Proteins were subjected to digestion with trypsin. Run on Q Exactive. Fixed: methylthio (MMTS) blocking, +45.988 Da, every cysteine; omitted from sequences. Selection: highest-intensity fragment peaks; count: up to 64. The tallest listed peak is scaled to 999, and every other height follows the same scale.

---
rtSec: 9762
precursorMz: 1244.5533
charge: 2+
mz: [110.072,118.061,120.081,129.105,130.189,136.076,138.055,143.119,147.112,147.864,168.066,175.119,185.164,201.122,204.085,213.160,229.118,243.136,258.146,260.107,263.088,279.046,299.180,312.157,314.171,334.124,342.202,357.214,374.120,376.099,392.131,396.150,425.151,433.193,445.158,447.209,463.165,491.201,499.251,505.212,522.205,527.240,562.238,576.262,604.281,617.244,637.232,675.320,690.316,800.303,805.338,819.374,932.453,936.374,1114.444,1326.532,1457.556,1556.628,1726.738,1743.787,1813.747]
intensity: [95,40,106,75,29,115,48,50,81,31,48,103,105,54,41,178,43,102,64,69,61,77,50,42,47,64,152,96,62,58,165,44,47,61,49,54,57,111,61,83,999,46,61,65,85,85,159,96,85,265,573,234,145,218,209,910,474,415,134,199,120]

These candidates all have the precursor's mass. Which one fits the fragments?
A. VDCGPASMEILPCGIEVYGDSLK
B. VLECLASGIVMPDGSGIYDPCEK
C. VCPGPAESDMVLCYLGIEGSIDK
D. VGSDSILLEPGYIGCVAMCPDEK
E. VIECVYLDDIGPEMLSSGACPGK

VLECLASGIVMPDGSGIYDPCEK, choice B. Looking at matched b and y ions, we get 1 for A, 18 for B, 1 for C, 2 for D and 4 for E.

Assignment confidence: 99%
Peak identities:
* 147.11 = y1+
* 425.15 = y3+
* 522.21 = y4+
* 637.23 = y5+
* 800.30 = y6+
* 1114.44 = y10+
* 1326.53 = y12+
* 1457.56 = y13+
* 1556.63 = y14+
* 1726.74 = y16+
* 1813.75 = y17+
* 213.16 = b2+
* 342.20 = b3+
* 491.20 = b4+
* 604.28 = b5+
* 675.32 = b6+
* 819.37 = b8+
* 932.45 = b9+
* 258.15 = y2-H2O+
* 185.16 = a2+
* 243.14 = internal LE
* 263.09 = internal CL
* 279.05 = internal EC
* 334.12 = internal CLA
* 357.21 = internal SGIV
* 374.12 = internal LEC-H2O
* 376.10 = internal PCE
* 392.13 = internal LEC
* 463.17 = internal ECLA
* 505.21 = internal LECL
* 136.08 = immonium Y